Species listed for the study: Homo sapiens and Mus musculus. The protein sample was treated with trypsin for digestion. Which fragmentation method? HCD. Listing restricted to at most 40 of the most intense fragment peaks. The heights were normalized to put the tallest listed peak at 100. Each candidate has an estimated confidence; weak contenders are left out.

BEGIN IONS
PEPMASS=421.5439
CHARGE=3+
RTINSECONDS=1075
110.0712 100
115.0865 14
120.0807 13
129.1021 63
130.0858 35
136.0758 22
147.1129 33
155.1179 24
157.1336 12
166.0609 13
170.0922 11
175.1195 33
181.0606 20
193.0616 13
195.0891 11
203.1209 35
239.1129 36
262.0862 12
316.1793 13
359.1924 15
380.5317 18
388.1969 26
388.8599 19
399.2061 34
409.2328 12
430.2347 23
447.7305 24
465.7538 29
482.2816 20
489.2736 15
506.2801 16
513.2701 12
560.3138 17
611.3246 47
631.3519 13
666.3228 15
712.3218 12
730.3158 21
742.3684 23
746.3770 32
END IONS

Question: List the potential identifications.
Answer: NM(+15.99)AALDAADRAK
Confidence in the match: 99%
Other contenders: none

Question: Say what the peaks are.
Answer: 147.1129 y1; 489.2736 y4; 560.3138 y5; 631.3519 y6; 316.1793 y6^2; 746.3770 y7; 430.2347 y8^2; 465.7538 y9^2; 262.0862 b2; 129.1021 y1-18; 130.0858 y1-17

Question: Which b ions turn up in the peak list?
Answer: b2.

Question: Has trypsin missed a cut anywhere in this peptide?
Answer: n = 1; after R10.

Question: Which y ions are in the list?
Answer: y1, y4, y5, y6, y7, y8 and y9.